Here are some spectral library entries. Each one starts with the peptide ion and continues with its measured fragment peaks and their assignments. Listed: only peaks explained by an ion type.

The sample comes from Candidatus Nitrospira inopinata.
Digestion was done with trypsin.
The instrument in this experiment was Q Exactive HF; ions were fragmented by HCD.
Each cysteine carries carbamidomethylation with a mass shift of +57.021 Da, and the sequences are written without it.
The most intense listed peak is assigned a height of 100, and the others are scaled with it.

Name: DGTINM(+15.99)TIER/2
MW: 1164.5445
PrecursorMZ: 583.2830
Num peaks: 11
86.10 85 imm L/I
175.12 58 y1
256.09 48 b3-H2O
274.10 54 b3
304.16 29 y2
518.29 31 y4
665.33 23 y5
715.37 100 y6-CH4SO
779.37 96 y6
828.46 32 y7-CH4SO
892.46 21 y7
Confidence: 99%